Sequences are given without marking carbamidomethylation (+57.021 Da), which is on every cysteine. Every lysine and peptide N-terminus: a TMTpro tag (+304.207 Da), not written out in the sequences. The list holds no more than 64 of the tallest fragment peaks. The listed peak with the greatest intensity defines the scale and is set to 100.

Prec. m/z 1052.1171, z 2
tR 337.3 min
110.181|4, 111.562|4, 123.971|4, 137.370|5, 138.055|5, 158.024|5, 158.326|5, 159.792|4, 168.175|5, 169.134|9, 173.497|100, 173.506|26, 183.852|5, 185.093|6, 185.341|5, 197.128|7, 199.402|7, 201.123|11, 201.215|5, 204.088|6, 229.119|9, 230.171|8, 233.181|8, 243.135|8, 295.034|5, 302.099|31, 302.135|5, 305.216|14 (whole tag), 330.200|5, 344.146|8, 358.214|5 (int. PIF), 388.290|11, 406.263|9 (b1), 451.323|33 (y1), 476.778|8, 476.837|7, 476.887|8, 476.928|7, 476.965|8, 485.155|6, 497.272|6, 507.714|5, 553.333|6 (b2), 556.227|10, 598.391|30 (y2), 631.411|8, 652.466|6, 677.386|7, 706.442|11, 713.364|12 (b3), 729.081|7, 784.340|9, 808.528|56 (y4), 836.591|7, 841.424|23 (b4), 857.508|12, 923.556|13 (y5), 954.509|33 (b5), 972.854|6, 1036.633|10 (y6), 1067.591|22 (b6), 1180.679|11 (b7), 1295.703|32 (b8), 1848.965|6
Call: TFCQLILDPIFK
Confidence in the match: 0.99
Modifications: only the fixed ones | Molecular formula: C87[13C]14H161N17[15N]4O24S | Monoisotopic mass: 2102.2095 Da | Mass error: +4.8 ppm | Matched intensity: 40% | Backbone bonds with an ion: 10 of 11 | Protein's organism: Mus musculus | Measured neutral mass: 2102.220 Da | Order not fixed by the main ion series: P9-I10

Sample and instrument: The sample analysed here came from Mus musculus. The peptides come from proteins digested with trypsin. Fragmentation: HCD; instrument: Orbitrap Fusion.